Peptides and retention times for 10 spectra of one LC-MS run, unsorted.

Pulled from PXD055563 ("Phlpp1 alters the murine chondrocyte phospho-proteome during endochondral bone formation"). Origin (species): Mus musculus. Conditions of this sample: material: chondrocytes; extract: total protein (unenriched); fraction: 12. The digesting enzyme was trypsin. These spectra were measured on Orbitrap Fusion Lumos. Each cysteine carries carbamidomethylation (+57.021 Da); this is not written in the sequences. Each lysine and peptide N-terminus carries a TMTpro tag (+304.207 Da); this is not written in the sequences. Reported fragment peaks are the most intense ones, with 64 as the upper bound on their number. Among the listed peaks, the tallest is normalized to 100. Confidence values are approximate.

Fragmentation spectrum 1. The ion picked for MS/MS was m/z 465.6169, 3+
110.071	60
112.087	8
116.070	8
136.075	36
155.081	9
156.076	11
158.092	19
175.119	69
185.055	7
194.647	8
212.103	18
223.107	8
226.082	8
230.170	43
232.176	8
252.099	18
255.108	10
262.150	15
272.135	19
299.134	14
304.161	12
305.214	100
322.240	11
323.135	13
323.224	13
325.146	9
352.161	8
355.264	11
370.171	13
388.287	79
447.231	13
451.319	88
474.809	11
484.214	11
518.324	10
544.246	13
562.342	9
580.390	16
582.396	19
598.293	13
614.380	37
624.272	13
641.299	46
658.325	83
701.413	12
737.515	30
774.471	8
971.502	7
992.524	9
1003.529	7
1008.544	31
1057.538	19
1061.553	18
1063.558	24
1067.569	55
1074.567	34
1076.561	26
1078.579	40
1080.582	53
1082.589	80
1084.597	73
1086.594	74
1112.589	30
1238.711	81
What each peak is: 175.12 -> y(1) +R; 447.23 -> y(4) +SAN; 658.33 -> y(6) +PN; 737.52 -> b(1) +K; 474.81 -> b(3)^2+ +PN; 518.32 -> b(4)^2+ +S; 158.09 -> y(1)-17; 272.14 -> y(2)-17; 544.25 -> y(5)-17; 641.30 -> y(6)-17; 112.09 -> imm. R-17; 305.21 -> intact tag
Likeliest peptide: KPNSANR
Reliability: high, 90%
Other candidates: nothing close
RT (min): 26.4

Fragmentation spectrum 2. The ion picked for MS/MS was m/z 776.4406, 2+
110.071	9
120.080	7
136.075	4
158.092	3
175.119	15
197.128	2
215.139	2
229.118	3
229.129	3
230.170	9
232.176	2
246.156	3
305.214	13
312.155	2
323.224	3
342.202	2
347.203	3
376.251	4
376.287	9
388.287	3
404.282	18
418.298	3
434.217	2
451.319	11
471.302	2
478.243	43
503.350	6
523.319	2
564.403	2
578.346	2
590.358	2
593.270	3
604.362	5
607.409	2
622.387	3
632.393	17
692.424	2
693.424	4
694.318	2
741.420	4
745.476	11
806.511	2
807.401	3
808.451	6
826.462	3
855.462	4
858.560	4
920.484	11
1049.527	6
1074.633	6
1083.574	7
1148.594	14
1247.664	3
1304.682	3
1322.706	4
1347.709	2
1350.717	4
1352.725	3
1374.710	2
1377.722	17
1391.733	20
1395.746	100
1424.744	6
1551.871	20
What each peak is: 175.12 -> y(1) +R; 246.16 -> y(2) +A; 347.20 -> y(3) +T; 478.24 -> y(4) +M; 593.27 -> y(5) +D; 694.32 -> y(6) +T; 807.40 -> y(7) +L; 920.48 -> y(8) +I; 1049.53 -> y(9) +E; 1148.59 -> y(10) +V; 404.28 -> b(1) +V; 503.35 -> b(2) +V; 632.39 -> b(3) +E; 745.48 -> b(4) +I; 858.56 -> b(5) +L; 1074.63 -> b(7) +TD; 158.09 -> y(1)-17; 229.13 -> y(2)-17; 376.29 -> a(1); 1551.87 -> parent; 342.20 -> internal VEI; 305.21 -> intact tag
Likeliest peptide: VVEILTDMTAR
Reliability: very high, 99%
Other candidates: nothing close
RT (min): 113.7

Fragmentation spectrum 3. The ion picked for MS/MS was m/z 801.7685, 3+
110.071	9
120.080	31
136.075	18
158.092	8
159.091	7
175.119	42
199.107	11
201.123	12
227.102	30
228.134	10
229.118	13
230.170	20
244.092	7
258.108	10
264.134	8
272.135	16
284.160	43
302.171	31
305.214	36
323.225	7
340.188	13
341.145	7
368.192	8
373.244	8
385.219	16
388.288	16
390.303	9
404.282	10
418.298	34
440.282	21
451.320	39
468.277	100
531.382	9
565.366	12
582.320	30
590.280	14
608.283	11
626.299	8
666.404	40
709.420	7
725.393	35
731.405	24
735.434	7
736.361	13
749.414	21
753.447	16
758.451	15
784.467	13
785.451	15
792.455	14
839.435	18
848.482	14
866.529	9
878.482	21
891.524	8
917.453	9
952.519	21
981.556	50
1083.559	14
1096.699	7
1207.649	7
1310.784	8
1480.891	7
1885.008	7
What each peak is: 175.12 -> y(1) +R; 725.39 -> y(6); 839.44 -> y(7) +N; 952.52 -> y(8) +L; 1083.56 -> y(9) +M; 418.30 -> b(1) +L; 565.37 -> b(2) +F; 753.45 -> b(4) +ST; 866.53 -> b(5) +L; 981.56 -> b(6) +D; 1207.65 -> b(8) +PE; 158.09 -> y(1)-17; 735.43 -> b(4)-18; 390.30 -> a(1); 284.16 -> internal STL-18; 302.17 -> internal STL; 340.19 -> internal PEL; 341.15 -> internal NPE; 120.08 -> imm. F; 305.21 -> intact tag
Likeliest peptide: LFSTLDPELMLNPENLPR
Reliability: very high, 99%
Other candidates: nothing close
RT (min): 126.8

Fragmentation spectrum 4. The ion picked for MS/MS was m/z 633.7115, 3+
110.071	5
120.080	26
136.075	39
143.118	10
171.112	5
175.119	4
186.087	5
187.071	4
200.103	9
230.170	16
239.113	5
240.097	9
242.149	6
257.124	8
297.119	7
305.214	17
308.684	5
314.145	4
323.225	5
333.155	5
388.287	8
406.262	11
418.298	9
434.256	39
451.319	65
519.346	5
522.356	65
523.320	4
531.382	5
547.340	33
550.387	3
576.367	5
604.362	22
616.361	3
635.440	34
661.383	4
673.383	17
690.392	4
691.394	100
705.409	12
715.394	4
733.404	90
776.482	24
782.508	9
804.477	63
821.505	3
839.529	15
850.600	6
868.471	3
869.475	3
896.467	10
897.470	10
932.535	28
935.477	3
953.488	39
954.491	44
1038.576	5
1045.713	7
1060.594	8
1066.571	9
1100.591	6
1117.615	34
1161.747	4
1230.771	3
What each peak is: 451.32 -> y(1) +K; 522.36 -> y(2) +A; 635.44 -> y(3) +L; 782.51 -> y(4) +F; 839.53 -> y(5) +G; 434.26 -> b(1) +E; 547.34 -> b(2) +L; 691.39 -> b(4) +SG; 804.48 -> b(5) +I; 932.54 -> b(6) +Q; 1060.59 -> b(7) +Q; 1117.62 -> b(8) +G; 616.36 -> b(3)-18; 673.38 -> b(4)-18; 1100.59 -> b(8)-17; 406.26 -> a(1); 519.35 -> a(2); 776.48 -> a(5); 143.12 -> internal GI-28; 171.11 -> internal GI; 186.09 -> internal QG; 242.15 -> internal IQ; 257.12 -> internal QQ; 314.15 -> internal QQG; 333.16 -> internal QGF; 120.08 -> imm. F; 305.21 -> intact tag
Likeliest peptide: ELSGIQQGFLAK
Reliability: very high, 99%
Other candidates: nothing close
RT (min): 94.9

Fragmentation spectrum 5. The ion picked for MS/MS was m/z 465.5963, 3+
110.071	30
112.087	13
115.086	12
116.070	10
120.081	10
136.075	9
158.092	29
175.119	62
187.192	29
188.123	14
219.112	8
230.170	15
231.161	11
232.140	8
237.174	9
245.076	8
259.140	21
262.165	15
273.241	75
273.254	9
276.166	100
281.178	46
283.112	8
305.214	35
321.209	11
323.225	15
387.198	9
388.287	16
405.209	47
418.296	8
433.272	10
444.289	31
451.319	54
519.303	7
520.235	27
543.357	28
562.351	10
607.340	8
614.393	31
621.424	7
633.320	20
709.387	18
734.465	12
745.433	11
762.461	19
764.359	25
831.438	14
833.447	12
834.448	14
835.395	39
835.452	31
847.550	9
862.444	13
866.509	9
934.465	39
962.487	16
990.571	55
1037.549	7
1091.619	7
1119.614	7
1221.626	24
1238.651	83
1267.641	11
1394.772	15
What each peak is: 175.12 -> y(1) +R; 276.17 -> y(2) +T; 405.21 -> y(3) +E; 520.24 -> y(4) +D; 633.32 -> y(5) +I; 764.36 -> y(6) +M; 835.40 -> y(7) +A; 934.47 -> y(8) +V; 231.16 -> b(1)^2+ +R; 762.46 -> b(4) +VAM; 990.57 -> b(6) +ID; 1119.61 -> b(7) +E; 158.09 -> y(1)-17; 259.14 -> y(2)-17; 387.20 -> y(3)-18; 543.36 -> b(2)-17; 614.39 -> b(3)-17; 745.43 -> b(4)-17; 734.47 -> a(4); 1091.62 -> a(7); 1394.77 -> parent; 245.08 -> internal DE; 112.09 -> imm. R-17; 305.21 -> intact tag
Likeliest peptide: RVAMIDETR
Reliability: very high, 99%
Other candidates: nothing close
RT (min): 46.7

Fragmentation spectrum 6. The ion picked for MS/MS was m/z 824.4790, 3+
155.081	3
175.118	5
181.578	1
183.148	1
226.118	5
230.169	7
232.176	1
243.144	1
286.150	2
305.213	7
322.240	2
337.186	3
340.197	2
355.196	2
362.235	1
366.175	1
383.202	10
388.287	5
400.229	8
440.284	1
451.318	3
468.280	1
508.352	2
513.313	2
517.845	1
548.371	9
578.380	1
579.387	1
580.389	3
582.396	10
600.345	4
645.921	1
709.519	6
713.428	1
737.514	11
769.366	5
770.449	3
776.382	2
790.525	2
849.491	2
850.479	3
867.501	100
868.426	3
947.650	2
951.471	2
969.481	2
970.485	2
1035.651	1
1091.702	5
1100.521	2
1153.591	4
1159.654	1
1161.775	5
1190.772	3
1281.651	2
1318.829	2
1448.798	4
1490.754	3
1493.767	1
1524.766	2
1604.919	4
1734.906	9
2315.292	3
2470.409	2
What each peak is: 175.12 -> y(1) +R; 400.23 -> y(3) +PQ; 513.31 -> y(4) +L; 600.35 -> y(5) +S; 713.43 -> y(6) +I; 770.45 -> y(7) +G; 867.50 -> y(8) +P; 1153.59 -> y(11) +GND; 1281.65 -> y(12) +Q; 1524.77 -> y(15) +SGV; 1734.91 -> y(17) +PI; 737.51 -> b(1) +K; 947.65 -> b(3) +PI; 517.85 -> b(4)^2+ +S; 1091.70 -> b(5) +G; 1190.77 -> b(6) +V; 1318.83 -> b(7) +Q; 1604.92 -> b(10) +GND; 286.15 -> y(2)-17; 383.20 -> y(3)-17; 849.49 -> y(8)-18; 850.48 -> y(8)-17; 709.52 -> a(1); 155.08 -> internal PG; 226.12 -> internal PQ; 355.20 -> internal PISG; 468.28 -> internal PGISL; 305.21 -> intact tag
Likeliest peptide: KPISGVQGNDPGISLPQR
Reliability: very high, 99%
Other candidates: nothing close
RT (min): 71.6

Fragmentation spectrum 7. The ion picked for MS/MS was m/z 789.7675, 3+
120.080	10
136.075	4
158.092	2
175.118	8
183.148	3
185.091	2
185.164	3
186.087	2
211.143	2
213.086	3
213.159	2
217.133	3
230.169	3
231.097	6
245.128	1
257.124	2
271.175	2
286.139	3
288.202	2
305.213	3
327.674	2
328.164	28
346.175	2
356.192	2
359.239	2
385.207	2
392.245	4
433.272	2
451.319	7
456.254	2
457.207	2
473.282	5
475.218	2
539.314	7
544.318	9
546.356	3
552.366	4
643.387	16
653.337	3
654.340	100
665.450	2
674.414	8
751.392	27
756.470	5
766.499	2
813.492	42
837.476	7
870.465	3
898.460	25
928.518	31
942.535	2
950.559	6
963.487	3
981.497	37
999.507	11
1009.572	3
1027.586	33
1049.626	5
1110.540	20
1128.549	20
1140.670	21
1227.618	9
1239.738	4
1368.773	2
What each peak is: 175.12 -> y(1) +R; 288.20 -> y(2) +L; 359.24 -> y(3) +A; 473.28 -> y(4) +N; 544.32 -> y(5) +A; 643.39 -> y(6) +V; 756.47 -> y(7) +I; 813.49 -> y(8) +G; 928.52 -> y(9) +D; 1027.59 -> y(10) +V; 1140.67 -> y(11) +I; 1239.74 -> y(12) +V; 1368.77 -> y(13) +E; 392.25 -> b(1) +S; 539.31 -> b(2) +F; 654.34 -> b(3) +D; 751.39 -> b(4) +P; 898.46 -> b(5) +F; 999.51 -> b(6) +T; 1128.55 -> b(7) +E; 1227.62 -> b(8) +V; 158.09 -> y(1)-17; 271.18 -> y(2)-17; 456.25 -> y(4)-17; 1009.57 -> y(10)-18; 981.50 -> b(6)-18; 1110.54 -> b(7)-18; 870.47 -> a(5); 185.09 -> internal DP-28; 185.16 -> internal VI-28; 186.09 -> internal AN; 213.09 -> internal DP; 213.16 -> internal VI; 217.13 -> internal PF-28; 231.10 -> internal TE; 245.13 -> internal PF; 257.12 -> internal ANA; 286.14 -> internal DGI; 328.16 -> internal PFT-18; 346.18 -> internal PFT; 356.19 -> internal VANA; 385.21 -> internal IVDG; 475.22 -> internal PFTE; 120.08 -> imm. F; 305.21 -> intact tag
Likeliest peptide: SFDPFTEVIVDGIVANALR
Reliability: very high, 99%
Other candidates: nothing close
Probable second peptide in the scan: GALQYLVPILTQTLTK/3 at m/z 789.82, with 433.27 -> b(2); 451.32 -> y(1); 546.36 -> b(3); 552.37 -> y(2); 665.45 -> y(3); 674.41 -> b(4); 766.50 -> y(4); 837.48 -> b(5); 950.56 -> b(6); 1049.63 -> b(7)
RT (min): 133.2

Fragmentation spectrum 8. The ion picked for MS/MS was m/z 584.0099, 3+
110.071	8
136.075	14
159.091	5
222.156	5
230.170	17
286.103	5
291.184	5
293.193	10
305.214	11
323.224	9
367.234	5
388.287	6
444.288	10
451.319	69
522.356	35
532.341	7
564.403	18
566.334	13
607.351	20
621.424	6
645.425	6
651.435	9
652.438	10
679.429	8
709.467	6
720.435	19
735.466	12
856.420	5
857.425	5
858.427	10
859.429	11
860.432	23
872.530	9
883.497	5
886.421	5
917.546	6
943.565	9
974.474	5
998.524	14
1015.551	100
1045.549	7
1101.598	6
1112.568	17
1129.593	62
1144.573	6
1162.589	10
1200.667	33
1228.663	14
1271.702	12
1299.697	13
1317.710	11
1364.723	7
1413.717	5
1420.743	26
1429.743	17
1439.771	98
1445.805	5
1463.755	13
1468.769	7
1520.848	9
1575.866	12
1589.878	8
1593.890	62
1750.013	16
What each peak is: 451.32 -> y(1) +K; 522.36 -> y(2) +A; 621.42 -> y(3) +V; 735.47 -> y(4) +N; 1015.55 -> b(5); 1129.59 -> b(6) +N; 1228.66 -> b(7) +V; 1299.70 -> b(8) +A; 1271.70 -> y(8)-18; 607.35 -> b(2)-17; 720.44 -> b(3)-17; 883.50 -> b(4)-17; 998.52 -> b(5)-17; 1112.57 -> b(6)-17; 709.47 -> a(3); 1101.60 -> a(6); 1200.67 -> a(7); 1750.01 -> parent; 136.08 -> imm. Y; 305.21 -> intact tag
Likeliest peptide: RYIYDNVAK
Reliability: very high, 99%
Other candidates: nothing close
RT (min): 60.6

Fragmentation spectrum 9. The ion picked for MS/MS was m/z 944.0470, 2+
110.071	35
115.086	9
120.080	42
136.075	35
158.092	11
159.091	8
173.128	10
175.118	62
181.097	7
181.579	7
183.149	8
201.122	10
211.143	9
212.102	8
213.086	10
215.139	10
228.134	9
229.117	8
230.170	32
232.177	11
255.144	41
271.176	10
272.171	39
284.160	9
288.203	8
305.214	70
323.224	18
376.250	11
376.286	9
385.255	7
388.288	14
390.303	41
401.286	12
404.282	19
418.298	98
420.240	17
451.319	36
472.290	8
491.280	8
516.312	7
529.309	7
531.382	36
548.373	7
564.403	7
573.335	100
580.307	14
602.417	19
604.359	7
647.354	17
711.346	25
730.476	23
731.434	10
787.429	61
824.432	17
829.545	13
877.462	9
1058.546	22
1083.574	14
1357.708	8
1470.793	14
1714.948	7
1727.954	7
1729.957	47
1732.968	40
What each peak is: 175.12 -> y(1) +R; 272.17 -> y(2) +P; 385.26 -> y(3) +L; 472.29 -> y(4) +S; 573.34 -> y(5) +T; 787.43 -> y(7) +VD; 1058.55 -> y(10) +VGD; 418.30 -> b(1) +I; 531.38 -> b(2) +L; 602.42 -> b(3) +A; 730.48 -> b(4) +Q; 829.55 -> b(5) +V; 158.09 -> y(1)-17; 255.14 -> y(2)-17; 390.30 -> a(1); 173.13 -> internal SL-28; 183.15 -> internal LP-28; 201.12 -> internal SL; 211.14 -> internal LP; 228.13 -> internal QV; 305.21 -> intact tag
Likeliest peptide: ILAQVVGDVDTSLPR
Reliability: very high, 99%
Other candidates: nothing close
RT (min): 117.2

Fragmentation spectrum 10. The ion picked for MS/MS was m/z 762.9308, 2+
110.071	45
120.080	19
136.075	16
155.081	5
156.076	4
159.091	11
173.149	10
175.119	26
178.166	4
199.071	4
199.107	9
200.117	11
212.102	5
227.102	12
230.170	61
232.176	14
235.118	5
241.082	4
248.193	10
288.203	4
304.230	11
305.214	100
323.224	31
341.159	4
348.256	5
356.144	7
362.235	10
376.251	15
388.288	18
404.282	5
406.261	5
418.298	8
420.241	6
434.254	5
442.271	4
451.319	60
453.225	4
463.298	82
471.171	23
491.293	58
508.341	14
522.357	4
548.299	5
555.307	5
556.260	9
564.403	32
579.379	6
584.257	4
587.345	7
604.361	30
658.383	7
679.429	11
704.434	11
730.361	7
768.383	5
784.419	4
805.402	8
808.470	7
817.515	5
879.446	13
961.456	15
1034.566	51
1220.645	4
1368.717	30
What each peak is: 451.32 -> y(1) +K; 564.40 -> y(2) +L; 679.43 -> y(3) +D; 808.47 -> y(4) +E; 1034.57 -> y(6) +PE; 491.29 -> b(1) +W; 961.46 -> b(5); 463.30 -> a(1); 356.14 -> internal PEE; 471.17 -> internal PEED; 584.26 -> internal PEEDL; 159.09 -> imm. W; 305.21 -> intact tag
Likeliest peptide: WPEEDLK
Reliability: very high, 98%
Other candidates: nothing close
RT (min): 81.7